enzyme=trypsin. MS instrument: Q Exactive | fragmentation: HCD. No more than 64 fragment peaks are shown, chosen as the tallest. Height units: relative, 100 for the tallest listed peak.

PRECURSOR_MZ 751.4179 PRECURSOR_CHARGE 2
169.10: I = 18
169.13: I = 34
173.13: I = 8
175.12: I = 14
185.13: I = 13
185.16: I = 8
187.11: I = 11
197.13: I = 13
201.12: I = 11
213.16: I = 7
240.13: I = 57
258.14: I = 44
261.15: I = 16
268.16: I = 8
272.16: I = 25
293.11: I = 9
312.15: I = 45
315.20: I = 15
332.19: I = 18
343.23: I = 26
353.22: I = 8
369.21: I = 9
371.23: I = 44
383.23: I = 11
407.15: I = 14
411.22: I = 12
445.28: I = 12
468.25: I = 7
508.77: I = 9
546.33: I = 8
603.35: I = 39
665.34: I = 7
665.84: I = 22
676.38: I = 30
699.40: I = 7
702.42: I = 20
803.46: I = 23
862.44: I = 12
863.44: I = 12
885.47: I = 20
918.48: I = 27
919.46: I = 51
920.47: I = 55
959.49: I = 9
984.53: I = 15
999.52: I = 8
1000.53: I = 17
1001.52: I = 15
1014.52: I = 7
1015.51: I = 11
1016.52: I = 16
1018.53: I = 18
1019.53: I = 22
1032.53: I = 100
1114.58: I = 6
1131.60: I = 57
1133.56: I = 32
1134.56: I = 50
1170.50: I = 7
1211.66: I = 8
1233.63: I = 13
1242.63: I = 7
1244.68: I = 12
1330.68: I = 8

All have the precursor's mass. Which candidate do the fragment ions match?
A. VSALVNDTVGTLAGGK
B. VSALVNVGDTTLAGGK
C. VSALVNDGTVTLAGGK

Best fit: A
b and y ions with a match: 14 for A, 11 for B and 12 for C.

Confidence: 99%
Matched peaks: {"1032.53": "y(11)", "1131.60": "y(12)", "240.13": "b(3)-H2O", "258.14": "b(3)", "371.23": "b(4)", "603.35": "y(7)", "918.48": "y(10)", "343.23": "a(4)", "272.16": "int(SAL)", "803.46": "y(9)", "702.42": "y(8)", "332.19": "y(4)", "169.10": "b(2)-H2O", "261.15": "y(3)", "185.13": "int(AL)", "1244.68": "y(13)", "445.28": "y(5)", "201.12": "int(TV)", "187.11": "b(2)", "1015.51": "y(11)-NH3", "173.13": "int(TV-CO)", "185.16": "int(LV-CO)", "546.33": "y(6)", "353.22": "b(4)-H2O", "1014.52": "y(11)-H2O", "213.16": "int(LV)", "1114.58": "y(12)-NH3"}
Another precursor seems to contribute: YENLVDAGVIDPAK, 2+, precursor 752.39. Ions: b(2) 293.11, y(3) 315.20, b(3) 407.15, y(7) 699.40, y(9) 885.47, y(10) 984.53, y(12) 1211.66